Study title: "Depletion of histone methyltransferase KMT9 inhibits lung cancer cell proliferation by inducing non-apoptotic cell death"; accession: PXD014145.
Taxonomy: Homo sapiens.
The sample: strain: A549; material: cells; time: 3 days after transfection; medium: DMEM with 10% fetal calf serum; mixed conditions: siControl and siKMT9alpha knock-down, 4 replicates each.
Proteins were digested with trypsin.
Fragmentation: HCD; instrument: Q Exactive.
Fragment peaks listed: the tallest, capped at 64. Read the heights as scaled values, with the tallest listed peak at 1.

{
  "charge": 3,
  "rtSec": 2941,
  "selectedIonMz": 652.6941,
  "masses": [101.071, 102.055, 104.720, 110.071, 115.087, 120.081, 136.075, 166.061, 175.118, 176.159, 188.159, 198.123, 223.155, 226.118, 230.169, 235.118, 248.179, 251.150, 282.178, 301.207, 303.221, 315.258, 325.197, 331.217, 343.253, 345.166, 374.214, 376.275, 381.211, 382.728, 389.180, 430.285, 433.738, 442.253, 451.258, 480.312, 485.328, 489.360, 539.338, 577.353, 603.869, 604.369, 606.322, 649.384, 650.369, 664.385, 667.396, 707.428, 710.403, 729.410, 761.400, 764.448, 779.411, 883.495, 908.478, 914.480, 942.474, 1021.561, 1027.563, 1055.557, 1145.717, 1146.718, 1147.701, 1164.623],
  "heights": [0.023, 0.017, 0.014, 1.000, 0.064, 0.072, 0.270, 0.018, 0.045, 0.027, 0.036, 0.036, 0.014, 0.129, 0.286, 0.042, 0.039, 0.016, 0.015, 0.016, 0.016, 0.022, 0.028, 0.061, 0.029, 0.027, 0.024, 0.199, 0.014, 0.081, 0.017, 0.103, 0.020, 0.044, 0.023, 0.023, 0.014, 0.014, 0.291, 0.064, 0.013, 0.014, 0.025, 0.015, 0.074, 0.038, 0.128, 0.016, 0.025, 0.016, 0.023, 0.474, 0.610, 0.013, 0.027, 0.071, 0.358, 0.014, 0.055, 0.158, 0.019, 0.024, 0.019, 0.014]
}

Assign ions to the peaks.
110.07,imm(H)
779.41,b5
764.45,y4
942.47,b6
539.34,y2
230.17,whole tag
136.08,imm(Y)
376.28,y1
1055.56,b7
226.12,internal PQ
667.40,y3
430.29,b2
382.73,y4++
650.37,y3-NH3
120.08,imm(F)
914.48,a6
577.35,b3
331.22,b1
1027.56,a7
235.12,internal HP
664.39,b4
198.12,internal PQ-CO
374.21,y4-NH3++
451.26,y5++
761.40,b5-H2O
101.07,imm(Q)
389.18,internal PQY
251.15,internal LH
303.22,a1
649.38,y3-H2O
223.16,internal LH-CO

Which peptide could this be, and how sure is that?
1. (tmt)-TVFSDYLHPQYK(tmt): 0.99